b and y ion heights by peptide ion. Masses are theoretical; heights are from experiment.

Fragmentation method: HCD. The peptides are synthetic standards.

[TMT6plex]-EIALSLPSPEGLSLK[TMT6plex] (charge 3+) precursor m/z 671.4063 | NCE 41
359.213 23 b1
376.276 100 y1
472.297 32 b2
486.800 5 y7++
489.360 37 y2
543.334 56 b3
576.392 62 y3
656.418 45 b4
689.476 9 y4
743.450 70 b5
746.497 37 y5
856.534 16 b6
875.540 10 y6
972.593 17 y7
1040.619 7 b8
1059.625 5 y8

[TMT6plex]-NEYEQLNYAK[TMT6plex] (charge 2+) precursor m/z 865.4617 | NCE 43
344.213 70 b1
376.276 59 y1
447.313 42 y2
473.256 100 b2
610.376 22 y3
636.319 41 b3
724.419 19 y4
765.362 60 b4
837.503 8 y5
893.420 50 b5
965.562 5 y6
1006.504 14 b6
1120.547 11 b7

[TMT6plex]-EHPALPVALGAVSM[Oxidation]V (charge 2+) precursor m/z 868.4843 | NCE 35
265.122 25 y2
352.154 32 y3
359.213 14 b1
451.222 4 y4
487.287 61 b7++
496.272 56 b2
522.806 99 b8++
579.348 29 b9++
593.324 4 b3
607.858 84 b10++
643.377 24 b11++
664.362 35 b4
692.365 2 y7
692.911 2 b12++
736.427 2 b13++
777.446 100 b5
874.498 2 b6
959.523 1 y10
973.567 13 b7
1044.604 15 b8
1157.688 8 b9
1214.709 7 b10
1285.747 12 b11
1384.815 5 b12

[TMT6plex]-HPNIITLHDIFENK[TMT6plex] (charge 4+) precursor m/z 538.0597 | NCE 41
184.118 3 b1++
232.645 2 b2++
289.666 62 b3++
346.208 29 b4++
367.229 100 b1
376.276 30 y1
385.899 4 b8+++
402.750 8 b5++
424.242 16 b9+++
453.274 13 b6++
464.282 1 b2
490.319 48 y2
509.816 2 b7++
566.303 5 y7++
578.325 23 b3
619.361 36 y3
635.859 17 b9++
673.369 1 y9++
691.409 12 b4
692.401 6 b10++
729.911 1 y10++
766.430 40 y4
804.493 6 b5
879.514 11 y5
905.541 6 b6
994.541 13 y6
1018.625 4 b7
1131.600 3 y7

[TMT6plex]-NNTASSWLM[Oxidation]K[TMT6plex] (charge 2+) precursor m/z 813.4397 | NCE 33
344.213 63 b1
376.276 100 y1
458.256 42 b2
523.311 26 y2
559.304 54 b3
630.341 50 b4
636.395 14 y3
717.373 45 b5
804.405 70 b6
822.474 8 y4
909.507 12 y5
990.484 39 b7
996.539 13 y6
1067.576 8 y7
1103.568 38 b8
1168.623 5 y8
1250.604 9 b9
1282.666 8 y9

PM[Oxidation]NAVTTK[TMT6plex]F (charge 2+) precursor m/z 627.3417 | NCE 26
245.095 33 b2
359.138 10 b3
430.175 33 b4
523.344 10 y2
529.244 27 b5
544.802 34 b8++
578.815 6 y8++
624.392 22 y3
630.292 5 b6
725.440 100 y4
824.508 57 y5
895.545 21 y6
1009.588 68 y7

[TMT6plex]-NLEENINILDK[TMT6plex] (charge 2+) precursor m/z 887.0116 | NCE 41
344.213 93 b1
376.276 100 y1
457.297 37 b2
491.303 25 y2
586.340 52 b3
604.387 27 y3
715.382 41 b4
717.471 11 y4
829.425 67 b5
831.514 13 y5
942.509 18 b6
944.598 4 y6
1056.552 27 b7
1058.641 3 y7
1169.636 6 b8
1187.683 2 y8
1282.720 2 b9
1316.726 1 y9
1397.747 2 b10